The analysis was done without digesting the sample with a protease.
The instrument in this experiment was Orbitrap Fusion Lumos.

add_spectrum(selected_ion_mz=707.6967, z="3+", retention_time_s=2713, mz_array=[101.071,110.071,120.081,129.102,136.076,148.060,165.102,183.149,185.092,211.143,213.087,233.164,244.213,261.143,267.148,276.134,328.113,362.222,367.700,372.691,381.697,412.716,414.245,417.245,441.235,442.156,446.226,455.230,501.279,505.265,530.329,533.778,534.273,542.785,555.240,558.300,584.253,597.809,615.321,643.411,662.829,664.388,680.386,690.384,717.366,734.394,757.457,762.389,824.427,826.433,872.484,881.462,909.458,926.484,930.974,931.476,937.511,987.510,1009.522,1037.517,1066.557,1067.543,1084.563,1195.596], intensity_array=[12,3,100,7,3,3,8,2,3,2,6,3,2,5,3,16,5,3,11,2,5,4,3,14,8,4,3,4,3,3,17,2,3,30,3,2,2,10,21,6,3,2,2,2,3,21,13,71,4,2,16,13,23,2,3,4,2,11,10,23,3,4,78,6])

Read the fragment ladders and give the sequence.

Precursor record: m/z 707.6967 | charge 3+ | neutral mass 2120.068 Da.

Stepping through the y ions from the C-terminus, beginning from water plus a proton (19.018):
y1 148.060: +129.042 = E
y2 261.143: +113.083 = L/I
y3 417.245: +156.102 = R
y4 530.329: +113.084 = L/I
y5 643.411: +113.082 = L/I
y6 757.457: +114.046 = N
y7 872.484: +115.027 = D
y8 987.510: +115.026 = D
y9 1084.563: +97.053 = P
Subtract the last y ion from the whole peptide (MH+): 1036.51 = residues not identified by this step

b-ion ladder, read starting at the N-terminus, from a single proton (1.007):
b? 414.245: +413.238 = residues not identified by this step
b? 501.279: +87.034 = S
b? 558.300: +57.021 = G
b? 615.321: +57.021 = G
b? 762.389: +147.068 = F
b? 909.458: +147.069 = F
b? 1037.517: +128.059 = Q

Reading, N- to C-terminus: [413.238 Da]SGGFFQPDDNLLRLE (unresolved stretches are given as masses). L stands for leucine or isoleucine, which have the same mass.

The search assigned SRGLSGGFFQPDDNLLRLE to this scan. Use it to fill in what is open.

SRGL weighs 413.239, for the gap of 413.238.
Calculated mass 2120.065 Da; observed 2120.068 Da.

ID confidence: high, 99%
Annotated peaks: y1 = 148.060, y2 = 261.143, y3 = 417.245, y4 = 530.329, y5 = 643.411, y6 = 757.457, y7 = 872.484, y8 = 987.510, y9 = 1084.563, y9(2+) = 542.785, b4 = 414.245, b5 = 501.279, b6 = 558.300, b7 = 615.321, b8 = 762.389, b8(2+) = 381.697, b9 = 909.458, b9(2+) = 455.230, b10 = 1037.517, b17(2+) = 930.974, y9-H2O = 1066.557, y9-NH3 = 1067.543, y9-H2O(2+) = 533.778, y9-NH3(2+) = 534.273, y10-NH3 = 1195.596, y10-H2O(2+) = 597.809, b8-H2O(2+) = 372.691, b9-H2O(2+) = 446.226, a8 = 734.394, a9 = 881.462, a10 = 1009.522, PD-CO internal = 185.092, PD internal = 213.087, FQ internal = 276.134, PDD internal = 328.113, PDDN internal = 442.156, PDDNL internal = 555.240, immonium Q = 101.071, immonium F = 120.081, b17(2+) isotope = 931.476